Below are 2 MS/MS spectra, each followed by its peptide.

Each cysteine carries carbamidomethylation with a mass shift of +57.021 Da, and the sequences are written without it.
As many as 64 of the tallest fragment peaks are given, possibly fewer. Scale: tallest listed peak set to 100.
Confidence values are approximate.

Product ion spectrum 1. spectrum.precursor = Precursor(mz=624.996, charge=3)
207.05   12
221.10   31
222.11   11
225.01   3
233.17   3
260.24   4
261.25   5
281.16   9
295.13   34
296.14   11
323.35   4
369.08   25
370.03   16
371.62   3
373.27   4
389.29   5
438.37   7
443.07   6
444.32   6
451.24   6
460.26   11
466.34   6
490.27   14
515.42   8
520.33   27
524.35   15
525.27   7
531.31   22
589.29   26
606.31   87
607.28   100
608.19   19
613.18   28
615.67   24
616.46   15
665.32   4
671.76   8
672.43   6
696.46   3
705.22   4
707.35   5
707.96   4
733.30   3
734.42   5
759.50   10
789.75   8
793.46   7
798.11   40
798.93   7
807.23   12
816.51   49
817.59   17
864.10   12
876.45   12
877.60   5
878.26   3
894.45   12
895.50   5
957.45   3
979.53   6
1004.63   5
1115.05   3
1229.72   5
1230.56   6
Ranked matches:
  FIQFEQTYGDLASILK, probability 0.99
Modifications: none
Peak annotations:
ion	m/z
a2	233.17
y2	260.24
b2	261.25
y3	373.27
b3	389.29
y4	460.26
y9^2	490.27
b8-18^2	520.33
y5	531.31
b10-18^2	606.31
b10^2	615.67
b5	665.32
b11^2	671.76
b12^2	707.35
y7	759.50
b6	793.46
y14-18^2 or b14-18^2	798.11
y14^2 or b14^2	807.23
y8	816.51
y8 iso1	817.59
b7-18	876.45
b7-18 iso1	877.60
b7	894.45
b7 iso1	895.50
y9	979.53
b10	1229.72

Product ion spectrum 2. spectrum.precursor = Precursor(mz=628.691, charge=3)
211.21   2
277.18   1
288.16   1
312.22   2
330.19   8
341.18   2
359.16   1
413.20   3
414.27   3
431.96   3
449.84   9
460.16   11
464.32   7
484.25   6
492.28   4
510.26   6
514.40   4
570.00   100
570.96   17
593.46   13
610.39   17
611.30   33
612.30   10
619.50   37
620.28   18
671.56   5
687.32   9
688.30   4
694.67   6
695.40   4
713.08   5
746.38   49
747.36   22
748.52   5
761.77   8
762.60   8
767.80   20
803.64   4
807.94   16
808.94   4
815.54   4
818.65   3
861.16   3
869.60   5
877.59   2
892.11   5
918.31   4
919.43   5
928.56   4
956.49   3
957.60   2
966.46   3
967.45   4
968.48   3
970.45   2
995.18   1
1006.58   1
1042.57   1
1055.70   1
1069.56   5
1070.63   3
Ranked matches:
  TIRYPDPLIKPNDTIK, probability 0.90
Modifications: none
Peak annotations:
ion	m/z
y10^2	570.00
y6	687.32
y6 iso1	688.30
b6	746.38
b6 iso1	747.36
y7	815.54
b15^2	869.60
y15^2	892.11
y8	928.56
b8	956.49
b8 iso1	957.60
b9	1069.56
b9 iso1	1070.63

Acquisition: Sampled organism(s): Arabidopsis thaliana. Proteolysis was carried out with trypsin. Instrument used: LTQ Orbitrap Velos. Expect fragment mass errors of up to 0.5 m/z.